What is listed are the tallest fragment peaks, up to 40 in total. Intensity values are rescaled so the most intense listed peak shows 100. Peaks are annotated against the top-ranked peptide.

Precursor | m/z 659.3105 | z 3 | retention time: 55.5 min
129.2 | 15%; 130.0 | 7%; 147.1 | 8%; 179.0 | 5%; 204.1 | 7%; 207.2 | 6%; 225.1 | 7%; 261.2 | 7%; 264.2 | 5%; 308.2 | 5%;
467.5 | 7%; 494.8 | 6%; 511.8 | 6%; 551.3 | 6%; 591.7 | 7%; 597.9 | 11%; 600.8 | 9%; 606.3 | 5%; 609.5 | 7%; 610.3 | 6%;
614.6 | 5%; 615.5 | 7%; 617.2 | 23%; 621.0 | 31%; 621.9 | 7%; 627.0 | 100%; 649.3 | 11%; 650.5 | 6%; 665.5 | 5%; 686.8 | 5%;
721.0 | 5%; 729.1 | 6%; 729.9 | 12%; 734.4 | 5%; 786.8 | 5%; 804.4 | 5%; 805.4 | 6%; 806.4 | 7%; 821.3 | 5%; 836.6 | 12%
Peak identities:
147.1: y1
204.1: y2
261.2: y3
734.4: y8
551.3: y11++
836.6: y16++
129.2: y1-H2O
597.9: y17-H2O+++
207.2: b2-H3PO4
308.2: b3-H3PO4
467.5: b8-H3PO4++
686.8: b12-H3PO4++
627.0: precursor-H3PO4+++
Sequence: S[Phospho]HTINLERPNNNTGSGGK, probability 50%; alternatively SHT[Phospho]INLERPNNNTGSGGK, probability 45%
Localization is not certain.
Protein: Autophagy-related protein 20 (ATG20, Q07528) | Observed mass: 1974.910 Da

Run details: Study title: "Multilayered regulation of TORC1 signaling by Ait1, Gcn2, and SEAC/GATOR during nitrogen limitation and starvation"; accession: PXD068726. Source species: Saccharomyces cerevisiae. Peptides were produced with trypsin as the protease. Spectra from Orbitrap Fusion Lumos. MS2 resolution: low (0.5 m/z tolerance).